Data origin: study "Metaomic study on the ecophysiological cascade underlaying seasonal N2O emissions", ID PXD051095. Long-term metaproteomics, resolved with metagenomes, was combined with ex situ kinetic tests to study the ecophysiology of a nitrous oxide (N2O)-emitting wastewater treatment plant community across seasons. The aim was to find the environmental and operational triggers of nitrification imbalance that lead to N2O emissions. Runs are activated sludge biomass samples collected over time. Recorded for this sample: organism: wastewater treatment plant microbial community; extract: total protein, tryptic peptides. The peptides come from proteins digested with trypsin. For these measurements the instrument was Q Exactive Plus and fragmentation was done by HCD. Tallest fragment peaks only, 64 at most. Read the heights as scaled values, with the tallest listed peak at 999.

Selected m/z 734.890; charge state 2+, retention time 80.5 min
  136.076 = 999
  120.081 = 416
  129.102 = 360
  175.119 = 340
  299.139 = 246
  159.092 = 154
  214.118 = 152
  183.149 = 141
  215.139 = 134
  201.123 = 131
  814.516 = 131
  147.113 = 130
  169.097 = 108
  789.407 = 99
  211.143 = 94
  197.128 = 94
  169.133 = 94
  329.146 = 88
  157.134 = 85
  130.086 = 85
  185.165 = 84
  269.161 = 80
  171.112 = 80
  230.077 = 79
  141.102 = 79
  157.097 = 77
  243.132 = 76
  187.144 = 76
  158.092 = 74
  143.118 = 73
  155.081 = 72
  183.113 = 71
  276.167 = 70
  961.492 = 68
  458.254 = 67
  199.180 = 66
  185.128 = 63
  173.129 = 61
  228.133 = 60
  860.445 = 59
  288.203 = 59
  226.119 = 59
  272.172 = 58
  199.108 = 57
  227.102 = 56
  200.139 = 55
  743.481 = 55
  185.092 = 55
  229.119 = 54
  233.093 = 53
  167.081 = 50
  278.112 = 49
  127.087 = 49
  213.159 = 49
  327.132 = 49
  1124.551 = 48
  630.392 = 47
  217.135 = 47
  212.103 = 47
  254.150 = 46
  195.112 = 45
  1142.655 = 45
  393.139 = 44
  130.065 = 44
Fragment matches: 175.12 [y1 +R]; 288.20 [y2 +L]; 630.39 [y5 +QTI]; 743.48 [y6 +I]; 814.52 [y7 +A]; 1142.66 [y10 +NDV]; 327.13 [b2 +YY]; 158.09 [y1-17]; 299.14 [a2]; 329.15 [internal-NDV]; 393.14 [internal-YND]; 136.08 [immonium Y]
Top hit: YYNDVAIQTILR
Chance of being right: 90%
Modified residues: none
Theoretical neutral mass: 1467.7722 Da
Explained intensity: 32%
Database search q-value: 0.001
Precursor neutral mass: 1467.765 Da